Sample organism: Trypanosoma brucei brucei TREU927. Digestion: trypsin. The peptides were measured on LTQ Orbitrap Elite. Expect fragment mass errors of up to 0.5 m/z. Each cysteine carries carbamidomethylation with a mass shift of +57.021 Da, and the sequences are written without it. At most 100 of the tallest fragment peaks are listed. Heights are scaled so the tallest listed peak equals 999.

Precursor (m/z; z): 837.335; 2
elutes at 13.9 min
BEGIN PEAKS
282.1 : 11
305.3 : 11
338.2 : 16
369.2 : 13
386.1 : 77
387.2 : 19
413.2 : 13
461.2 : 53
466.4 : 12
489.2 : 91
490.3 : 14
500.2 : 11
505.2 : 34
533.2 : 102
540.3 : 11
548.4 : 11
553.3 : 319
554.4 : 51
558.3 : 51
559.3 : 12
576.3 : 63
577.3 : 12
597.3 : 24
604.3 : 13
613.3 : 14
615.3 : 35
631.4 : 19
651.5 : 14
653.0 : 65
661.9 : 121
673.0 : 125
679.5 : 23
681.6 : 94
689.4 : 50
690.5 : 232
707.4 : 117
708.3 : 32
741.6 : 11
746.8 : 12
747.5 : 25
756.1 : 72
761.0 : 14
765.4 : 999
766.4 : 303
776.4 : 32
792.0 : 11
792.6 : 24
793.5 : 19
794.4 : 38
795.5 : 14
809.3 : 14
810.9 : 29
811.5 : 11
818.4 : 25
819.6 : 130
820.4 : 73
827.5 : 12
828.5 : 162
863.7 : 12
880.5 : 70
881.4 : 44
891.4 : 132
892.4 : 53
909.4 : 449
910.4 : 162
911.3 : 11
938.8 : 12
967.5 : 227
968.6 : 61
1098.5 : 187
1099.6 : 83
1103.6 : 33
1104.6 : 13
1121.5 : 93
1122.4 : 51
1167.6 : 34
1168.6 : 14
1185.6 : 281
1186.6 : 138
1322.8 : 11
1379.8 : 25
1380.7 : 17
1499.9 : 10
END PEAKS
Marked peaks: a4 461.2, b4 489.2, b4 13C 490.3, y4 553.3, y4 13C 554.4, b5-H2O 558.3, b5-H2O 13C 559.3, b5 576.3, b5 13C 577.3, y11-H2O²⁺ 653.0, y11²⁺ 661.9, a6 679.5, y12-H2O²⁺ 681.6, b6-H2O 689.4, y12²⁺ 690.5, b6 707.4, b6 13C 708.3, y13²⁺ 756.1, y6 765.4, y6 13C 766.4, b7-H2O 776.4, b7 794.4, b7 13C 795.5, precursor-H2O²⁺ 828.5, y7 880.5, b8-H2O 891.4, b8 909.4, b8 13C 910.4, y8 967.5, y8 13C 968.6, y9 1098.5, y9 13C 1099.6, b10-H2O 1103.6, b10-H2O 13C 1104.6, b10 1121.5, b10 13C 1122.4, y10-H2O 1167.6, y10-H2O 13C 1168.6, y10 1185.6, y10 13C 1186.6, y12 1379.8, y12 13C 1380.7
Interpretation: YMGHSMSDPDSQYR
Confidence: secure
Mods: none
Formula: C69H100N20O25S2
Monoisotopic mass: 1672.6610 Da
Intensity explained: 82%
Bond coverage: 9 of 13
Source protein: pyruvate dehydrogenase (acetyl-transferring) (Tb10.389.0890, Q388X3)
Position in protein: 280-293
Precursor neutral mass: 1672.655 Da